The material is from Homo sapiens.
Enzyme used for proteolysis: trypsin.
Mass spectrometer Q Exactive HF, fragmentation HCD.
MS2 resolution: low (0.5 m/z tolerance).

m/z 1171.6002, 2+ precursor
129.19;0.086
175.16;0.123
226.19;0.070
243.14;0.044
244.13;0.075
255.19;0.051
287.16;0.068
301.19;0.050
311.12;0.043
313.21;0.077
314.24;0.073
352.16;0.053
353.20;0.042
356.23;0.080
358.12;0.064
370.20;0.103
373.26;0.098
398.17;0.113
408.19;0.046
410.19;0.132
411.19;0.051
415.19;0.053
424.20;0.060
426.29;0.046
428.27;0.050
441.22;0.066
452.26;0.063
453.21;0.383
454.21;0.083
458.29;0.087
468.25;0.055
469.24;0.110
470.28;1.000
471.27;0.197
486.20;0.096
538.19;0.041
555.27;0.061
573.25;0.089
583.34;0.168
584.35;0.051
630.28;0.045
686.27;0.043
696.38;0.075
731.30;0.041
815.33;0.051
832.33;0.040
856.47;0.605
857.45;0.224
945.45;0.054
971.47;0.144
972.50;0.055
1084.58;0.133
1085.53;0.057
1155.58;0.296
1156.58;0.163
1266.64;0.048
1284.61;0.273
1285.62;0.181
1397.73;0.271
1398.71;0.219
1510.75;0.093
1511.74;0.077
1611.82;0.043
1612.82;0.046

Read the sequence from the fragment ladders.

Taking the precursor at m/z 1171.6002 with its charge of 2+, we get a neutral mass of 2341.186 Da.

In the y series, reading runs from the C-terminus and begins at water plus a proton (19.018):
y1 175.16: +156.14 = R
y3 373.26: +198.10 = perhaps P + T, or V + V (order unknown)
y4 470.28: +97.02 = P
y5 583.34: +113.06 = L/I
y6 696.38: +113.04 = L/I
y7 856.47: +160.09 = C(+57.02)
y8 971.47: +115.00 = D
y9 1084.58: +113.11 = L/I
y10 1155.58: +71.00 = A
y11 1284.61: +129.03 = E
y12 1397.73: +113.12 = L/I
y13 1510.75: +113.02 = L/I
y14 1611.82: +101.07 = T
Subtract the last y ion from the whole peptide (MH+): 730.37 = residues not identified by this step

b ladder from the N-terminus, baseline proton = 1.007:
b2 244.13: +243.12 = perhaps D + K/Q, or E + N, or G + W, or R + S (order unknown)
b3 301.19: +57.06 = G
b4 415.19: +114.00 = N
b5 486.20: +71.01 = A
b6 573.25: +87.05 = S
b7 630.28: +57.03 = G
b8 731.30: +101.02 = T
b9 832.33: +101.03 = T
b10 945.45: +113.12 = L/I

Result: <gap 243.12>GNASGTTLLEALDC(cam)LLP<gap 198.10>R, incomplete where a mass is shown. L stands for leucine or isoleucine, which have the same mass.

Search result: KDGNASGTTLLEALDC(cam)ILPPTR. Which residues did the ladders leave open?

The gap of 243.12 is KD, calculated 243.122.
The gap of 198.10 is PT, calculated 198.100.
The peptide's calculated mass is 2341.195 Da.

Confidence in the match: 99%
Fragment assignments:
175.16  y1
226.19  b2-18
244.13  b2
301.19  b3
356.23  y3-17
373.26  y3
398.17  b4-17
415.19  b4
452.26  y4-18
453.21  y4-17
454.21  y4-17 iso1
458.29  a5
468.25  b5-18
469.24  b5-17
470.28  y4
471.27  y4 iso1
486.20  b5
555.27  b6-18
573.25  b6
583.34  y5
584.35  y5 iso1
630.28  b7
696.38  y6
731.30  b8
815.33  b9-17
832.33  b9
856.47  y7
857.45  y7 iso1
945.45  b10
971.47  y8
972.50  y8 iso1
1084.58  y9
1085.53  y9 iso1
1155.58  y10
1156.58  y10 iso1
1266.64  y11-18
1284.61  y11
1285.62  y11 iso1
1397.73  y12
1398.71  y12 iso1
1510.75  y13
1511.74  y13 iso1
1611.82  y14
1612.82  y14 iso1